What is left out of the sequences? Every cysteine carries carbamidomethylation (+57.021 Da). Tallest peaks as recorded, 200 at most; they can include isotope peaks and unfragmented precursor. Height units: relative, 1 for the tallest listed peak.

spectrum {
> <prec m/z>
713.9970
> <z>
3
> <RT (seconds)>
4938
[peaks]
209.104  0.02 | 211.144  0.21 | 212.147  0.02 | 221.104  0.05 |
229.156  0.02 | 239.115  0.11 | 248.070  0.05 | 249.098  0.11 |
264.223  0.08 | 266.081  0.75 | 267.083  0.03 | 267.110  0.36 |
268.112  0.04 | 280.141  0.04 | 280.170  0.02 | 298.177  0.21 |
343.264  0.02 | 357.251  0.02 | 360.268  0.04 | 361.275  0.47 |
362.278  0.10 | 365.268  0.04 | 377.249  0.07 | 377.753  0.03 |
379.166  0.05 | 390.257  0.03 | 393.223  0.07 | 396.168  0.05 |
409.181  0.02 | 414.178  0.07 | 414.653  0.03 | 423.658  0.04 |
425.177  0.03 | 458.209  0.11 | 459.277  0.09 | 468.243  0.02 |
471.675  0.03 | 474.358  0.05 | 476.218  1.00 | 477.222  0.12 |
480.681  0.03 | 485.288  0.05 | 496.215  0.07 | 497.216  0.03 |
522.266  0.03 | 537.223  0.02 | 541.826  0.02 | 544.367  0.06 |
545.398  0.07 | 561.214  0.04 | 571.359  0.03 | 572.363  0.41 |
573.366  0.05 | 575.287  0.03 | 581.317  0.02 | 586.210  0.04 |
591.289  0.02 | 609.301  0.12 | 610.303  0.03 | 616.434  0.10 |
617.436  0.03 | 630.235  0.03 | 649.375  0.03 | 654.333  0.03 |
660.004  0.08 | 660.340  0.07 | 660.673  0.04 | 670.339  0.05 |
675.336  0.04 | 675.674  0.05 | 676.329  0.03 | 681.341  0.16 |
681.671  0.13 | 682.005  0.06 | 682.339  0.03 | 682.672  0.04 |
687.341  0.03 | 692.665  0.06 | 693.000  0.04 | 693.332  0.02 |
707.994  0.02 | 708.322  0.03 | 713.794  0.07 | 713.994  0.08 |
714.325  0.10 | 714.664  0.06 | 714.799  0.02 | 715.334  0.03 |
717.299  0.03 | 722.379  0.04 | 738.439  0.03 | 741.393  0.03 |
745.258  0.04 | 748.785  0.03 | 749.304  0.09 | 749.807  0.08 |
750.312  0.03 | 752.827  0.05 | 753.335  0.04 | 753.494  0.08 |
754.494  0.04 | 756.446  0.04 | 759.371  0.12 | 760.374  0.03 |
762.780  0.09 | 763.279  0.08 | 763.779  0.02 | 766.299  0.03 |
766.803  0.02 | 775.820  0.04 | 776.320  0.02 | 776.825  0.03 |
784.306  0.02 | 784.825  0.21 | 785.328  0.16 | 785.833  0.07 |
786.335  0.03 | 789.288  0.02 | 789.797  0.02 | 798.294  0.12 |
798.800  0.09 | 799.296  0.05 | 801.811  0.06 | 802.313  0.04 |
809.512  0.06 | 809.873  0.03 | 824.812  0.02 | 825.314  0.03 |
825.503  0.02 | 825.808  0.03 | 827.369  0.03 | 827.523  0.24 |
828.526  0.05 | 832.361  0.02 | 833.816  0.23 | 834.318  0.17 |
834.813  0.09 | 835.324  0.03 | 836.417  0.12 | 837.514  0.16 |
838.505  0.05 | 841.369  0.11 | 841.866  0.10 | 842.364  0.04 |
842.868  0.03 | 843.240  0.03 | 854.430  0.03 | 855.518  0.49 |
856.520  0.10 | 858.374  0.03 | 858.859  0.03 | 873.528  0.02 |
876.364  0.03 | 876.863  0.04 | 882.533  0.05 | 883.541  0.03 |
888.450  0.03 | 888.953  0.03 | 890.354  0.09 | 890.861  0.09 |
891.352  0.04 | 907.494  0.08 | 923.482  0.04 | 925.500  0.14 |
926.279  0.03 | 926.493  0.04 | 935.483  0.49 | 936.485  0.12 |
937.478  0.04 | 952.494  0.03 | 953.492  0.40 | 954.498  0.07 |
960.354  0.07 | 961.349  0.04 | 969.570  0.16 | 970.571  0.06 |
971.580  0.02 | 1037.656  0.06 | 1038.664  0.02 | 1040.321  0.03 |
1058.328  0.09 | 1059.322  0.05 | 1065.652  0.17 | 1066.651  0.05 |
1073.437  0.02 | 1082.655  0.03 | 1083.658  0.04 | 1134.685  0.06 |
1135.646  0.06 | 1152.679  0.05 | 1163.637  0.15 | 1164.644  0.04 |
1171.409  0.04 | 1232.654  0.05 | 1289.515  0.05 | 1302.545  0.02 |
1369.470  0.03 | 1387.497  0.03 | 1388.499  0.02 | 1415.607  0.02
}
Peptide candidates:
1. HEFM[+15.9949]S[+79.9663]DTNLSEHAAIPLK[+4.0251] (prob. 0.99)
Modified residues: oxidation on M4, phosphorylation on S5 and a SILAC label on K18 | Chemical formula: C89H135[2H]4N24O33PS | Theoretical neutral mass: 2138.9646 Da | Precursor mass error: +2.1 ppm | Explained intensity: 42% | Protein: Dedicator of cytokinesis protein 2 (DOCK2, Q92608) | Protein's organism: Homo sapiens | Observed mass: 2138.969 Da | Stretches of unproven order: H1-E2, S5-D6, T7-N8, L17-K18
Ion assignments:
ion	m/z
y2 +LK[+4.0251]	264.223
y3 +P	361.275
y4 +I	474.358
y5 +A	545.398
y6 +A	616.434
y7 +H	753.494
y7^2	377.249
y8 +E	882.533
y9 +S	969.570
y9^2	485.288
y10 +L	1082.655
y10^2	541.826
y12^2 +TN	649.375
b2 +HE	267.110
b3 +F	414.178
b4 +M[+15.9949]	561.214
b6 +S[+79.9663]D	843.240
b8 +TN	1058.328
b9 +L	1171.409
b9^2	586.210
b11 +SE	1387.497
b12^2 +H	762.780
b13^2 +A	798.294
b14^2 +A	833.816
b15^2 +I	890.354
y3-H2O	343.264
y14-H3PO4^2	741.393
y16-H3PO4^2	888.450
b2-H2O	249.098
b3-H2O	396.168
b4-CH4SO	497.216
b5-H3PO4	630.235
b6-H3PO4	745.258
b7-H2O	926.279
b7-H3PO4^2	423.658
b8-H3PO4	960.354
b8-H2O	1040.321
b8-H3PO4^2	480.681
b9-H3PO4	1073.437
b9-H3PO4^2	537.223
b11-H3PO4	1289.515
b11-H2O	1369.470
b13-H3PO4^2	749.304
b13-H2O^2	789.288
b14-H3PO4^2	784.825
b14-H2O^2	824.812
b15-H3PO4^2	841.369
a2	239.115
prec-H3PO4^3	681.341
prec-CH4SO^3	692.665
prec-H2O^3	707.994
prec^3	713.994
internal HAA	280.141
internal HAAI	393.223
internal EHAA	409.181
internal SEHA	425.177
b2+i	268.112
y3+i	362.278
y7^2+i	377.753
y6+i	617.436
prec-H3PO4^3+i	681.671
prec-H3PO4^3+2i	682.005
prec-H3PO4^3+3i	682.339
prec-CH4SO^3+i	693.000
prec-CH4SO^3+2i	693.332
prec-H2O^3+i	708.322
prec^3+i	714.325
prec^3+2i	714.664
b13-H3PO4^2+i	749.807
b13-H3PO4^2+2i	750.312
y7+i	754.494
b12^2+i	763.279
b12^2+2i	763.779
b14-H3PO4^2+i	785.328
b14-H3PO4^2+2i	785.833
b14-H3PO4^2+3i	786.335
b13-H2O^2+i	789.797
b13^2+i	798.800
b13^2+2i	799.296
b14-H2O^2+i	825.314
b14^2+i	834.318
b14^2+2i	834.813
b15-H3PO4^2+i	841.866
b15-H3PO4^2+2i	842.364
b15-H3PO4^2+3i	842.868
y8+i	883.541
y16-H3PO4^2+i	888.953
b15^2+i	890.861
b8-H3PO4+i	961.349
y9+i	970.571
y9+2i	971.580
b8+i	1059.322
y10+i	1083.658
b11+i	1388.499

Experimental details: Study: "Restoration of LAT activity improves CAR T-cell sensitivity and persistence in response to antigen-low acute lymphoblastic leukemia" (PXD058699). Derived from Homo sapiens. Conditions of this sample: strain: Jurkat (CD22BBz CAR clone) co-incubated with NALM6; material: cells; time: 15 min co-incubation; extract: phosphopeptides (TiO2 and Fe-NTA enrichment); fraction: high pH fraction 11. The proteins had been digested by trypsin. Acquired on Q Exactive HF-X with HCD.